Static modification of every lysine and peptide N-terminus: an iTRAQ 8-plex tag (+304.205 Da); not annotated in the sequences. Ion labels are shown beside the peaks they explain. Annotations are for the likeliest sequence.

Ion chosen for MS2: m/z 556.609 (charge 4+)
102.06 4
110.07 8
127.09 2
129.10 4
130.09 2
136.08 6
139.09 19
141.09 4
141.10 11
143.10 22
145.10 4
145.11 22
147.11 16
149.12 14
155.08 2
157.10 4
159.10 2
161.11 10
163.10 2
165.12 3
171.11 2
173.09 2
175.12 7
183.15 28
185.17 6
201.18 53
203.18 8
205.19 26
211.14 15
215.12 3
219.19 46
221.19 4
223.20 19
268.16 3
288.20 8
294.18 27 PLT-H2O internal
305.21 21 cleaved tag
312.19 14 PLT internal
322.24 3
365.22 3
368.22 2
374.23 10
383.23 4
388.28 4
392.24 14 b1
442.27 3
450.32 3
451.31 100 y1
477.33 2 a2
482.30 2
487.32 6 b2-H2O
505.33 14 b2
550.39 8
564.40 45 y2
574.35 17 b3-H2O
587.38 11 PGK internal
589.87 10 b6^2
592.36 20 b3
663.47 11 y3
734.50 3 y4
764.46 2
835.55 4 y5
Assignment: SLSPGKPLTAVIK
Confidence: almost certain, 99%
Elemental formula: C81[13C]21H179N24[15N]3O26; Calculated mass: 2222.4130 Da; Cleavages seen: 9 of 12; Taxon: Acanthochromis polyacanthus; Precursor neutral mass: 2222.407 Da; Stretches of unproven order: P4-K6, P7-L8

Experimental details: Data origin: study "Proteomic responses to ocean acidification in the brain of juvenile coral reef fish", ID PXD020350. Species sampled: Acanthochromis polyacanthus. Recorded for this sample: material: whole brain; time: juvenile, 5 weeks old; extract: protein, tryptic peptides, SCX fractionated; mixed channels: control and elevated CO2 (short-term, long-term, inter-generational) for sensitive and tolerant parental phenotypes. Proteolytic enzyme: trypsin. Acquired on Q Exactive HF.